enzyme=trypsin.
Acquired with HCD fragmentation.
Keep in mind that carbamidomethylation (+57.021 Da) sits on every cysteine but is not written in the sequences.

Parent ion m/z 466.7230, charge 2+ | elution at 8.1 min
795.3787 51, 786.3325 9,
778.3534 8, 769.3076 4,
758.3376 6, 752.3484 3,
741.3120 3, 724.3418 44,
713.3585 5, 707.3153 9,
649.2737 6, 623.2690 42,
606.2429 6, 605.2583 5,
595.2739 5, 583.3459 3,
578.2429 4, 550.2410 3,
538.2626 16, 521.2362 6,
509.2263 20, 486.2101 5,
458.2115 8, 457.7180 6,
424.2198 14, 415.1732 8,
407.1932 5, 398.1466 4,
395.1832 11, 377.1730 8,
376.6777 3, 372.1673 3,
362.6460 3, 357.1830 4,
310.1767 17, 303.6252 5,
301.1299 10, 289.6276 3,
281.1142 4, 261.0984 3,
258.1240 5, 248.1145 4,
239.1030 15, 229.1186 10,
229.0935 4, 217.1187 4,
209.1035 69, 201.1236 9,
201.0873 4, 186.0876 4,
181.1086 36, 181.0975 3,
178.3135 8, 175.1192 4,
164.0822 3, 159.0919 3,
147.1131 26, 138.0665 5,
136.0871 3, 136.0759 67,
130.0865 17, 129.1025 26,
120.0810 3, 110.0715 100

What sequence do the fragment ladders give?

The neutral mass of the precursor (m/z 466.7230, 2+) is 931.431 Da.

The y series goes from the C-terminus, and its starting value is water plus a proton (19.018):
y1 147.1131: +128.0953 = K
y2 310.1767: +163.0636 = Y
y3 424.2198: +114.0431 = N
y4 538.2626: +114.0428 = N
y5 724.3418: +186.0792 = W
y6 795.3787: +71.0369 = A
Whole peptide (MH+) minus the last y ion: 137.06 = H

b-ion ladder, read starting at the N-terminus, from a single proton (1.007):
b2 209.1035: +208.0962 = a gap that could be A + H
b3 395.1832: +186.0797 = W
b4 509.2263: +114.0431 = N
b5 623.2690: +114.0427 = N
b6 786.3325: +163.0635 = Y
Last b -> MH+ - H2O (whole peptide): 128.10 = K

For the matched peptide, HAWNNYK, the calculated mass is 931.430 Da.

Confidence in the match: 99%
Annotation:
ion	m/z
imm(H)	110.07
y1-H2O	129.10
y1-NH3	130.09
imm(Y)	136.08
y1	147.11
imm(W)	159.09
a2	181.11
b2	209.10
internal-NN	229.09
internal-AW	258.12
internal-WN	301.13
b5-NH3++	303.63
y2	310.18
internal-AWN	372.17
b3-H2O	377.17
b3	395.18
y3-NH3	407.19
internal-WNN	415.17
y3	424.22
prec-H2O++	457.72
prec-NH3++	458.21
internal-AWNN	486.21
b4	509.23
y4-NH3	521.24
y4	538.26
a5	595.27
b5-H2O	605.26
b5-NH3	606.24
b5	623.27
y5-NH3	707.32
y5	724.34
a6	758.34
b6-NH3	769.31
y6-NH3	778.35
b6	786.33
y6	795.38